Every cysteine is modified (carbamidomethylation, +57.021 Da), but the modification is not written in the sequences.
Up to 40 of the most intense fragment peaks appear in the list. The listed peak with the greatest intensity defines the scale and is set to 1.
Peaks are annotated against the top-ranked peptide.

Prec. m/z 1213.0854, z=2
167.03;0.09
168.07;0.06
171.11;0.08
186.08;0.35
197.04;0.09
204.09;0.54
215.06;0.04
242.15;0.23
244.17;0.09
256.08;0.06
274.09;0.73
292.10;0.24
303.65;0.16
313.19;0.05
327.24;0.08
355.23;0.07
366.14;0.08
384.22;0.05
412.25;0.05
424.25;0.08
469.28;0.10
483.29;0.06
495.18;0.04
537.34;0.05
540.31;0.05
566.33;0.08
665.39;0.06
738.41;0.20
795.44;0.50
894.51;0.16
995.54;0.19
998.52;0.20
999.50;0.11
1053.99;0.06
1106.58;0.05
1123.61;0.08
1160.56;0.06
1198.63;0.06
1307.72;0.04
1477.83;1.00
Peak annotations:
| m/z | ion |
|---|---|
| 1477.83 | Y0 |
| 274.09 | NeuAc-H2O |
| 204.09 | HexNAc |
| 795.44 | y9 |
| 186.08 | HexNAc-H2O |
| 292.10 | NeuAc |
| 242.15 | b3 |
| 738.41 | y8 |
| 995.54 | y11 |
| 894.51 | y10 |
| 469.28 | y5 |
| 244.17 | y2 |
| 327.24 | a4 |
| 366.14 | HexHexNAc |
| 1123.61 | y12 |
| 566.33 | b6-18 |
| 171.11 | b2 |
| 355.23 | b4 |
| 168.07 | HexNAc-2H2O |
| 483.29 | b5 |
| 665.39 | b7-18 |
| 313.19 | ALQ internal |
| 540.31 | y6 |
| 412.25 | y4 |
| 1106.58 | y12-17 |
| 384.22 | AALQ internal |
| 1307.72 | y14 |
Best hit: VAALQTVGPTAGPAPK with O-linked sugar of composition HexNAc1Hex1NeuAc2 (+947.323 Da); the site is not settled (probable)

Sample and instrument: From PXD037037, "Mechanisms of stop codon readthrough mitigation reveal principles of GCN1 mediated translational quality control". The study's record names Caenorhabditis elegans and Homo sapiens. Proteins were cut into peptides with trypsin. For these measurements the instrument was Q Exactive HF and fragmentation was done by HCD.